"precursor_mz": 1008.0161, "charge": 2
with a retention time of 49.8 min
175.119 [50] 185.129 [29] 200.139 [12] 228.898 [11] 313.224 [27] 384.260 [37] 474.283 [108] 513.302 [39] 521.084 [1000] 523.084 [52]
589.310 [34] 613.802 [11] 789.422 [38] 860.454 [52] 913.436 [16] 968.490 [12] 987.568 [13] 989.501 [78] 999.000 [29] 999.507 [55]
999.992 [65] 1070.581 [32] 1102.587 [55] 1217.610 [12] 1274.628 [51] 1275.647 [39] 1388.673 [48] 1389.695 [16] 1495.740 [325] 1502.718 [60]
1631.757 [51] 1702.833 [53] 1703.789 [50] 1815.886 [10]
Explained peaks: 175.119 y1; 474.283 y3; 589.310 y4; 789.422 y6; 860.454 y7; 989.501 y8; 1102.587 y9; 1217.610 y10; 1274.628 y11; 1388.673 y12; 1502.718 y13; 1631.757 y14; 1815.886 y16; 200.139 b2; 313.224 b3; 384.260 b4; 513.302 b5; 913.436 b9; 613.802 b12²⁺; 999.000 precursor-H2O²⁺; 999.507 precursor-NH3²⁺
Rank 1: KALAENNGDIEASIDWLR (almost certain, 99%)
Modified residues: none | Share of listed intensity explained: 34% | Backbone bonds with an ion: 14 of 17 | Protein: Elongation factor Ts (tsf, B8GWS2) | Residues: 25-42 | Species: Caulobacter vibrioides

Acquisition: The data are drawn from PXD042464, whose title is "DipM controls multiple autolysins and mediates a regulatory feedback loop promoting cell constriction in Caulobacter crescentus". Organism of origin: Caulobacter vibrioides. The sample: strain: NA1000 derivative; material: cells; extract: anti-FLAG co-immunoprecipitation after formaldehyde crosslinking. Digestion enzyme: trypsin. Acquired on Q Exactive Plus with HCD.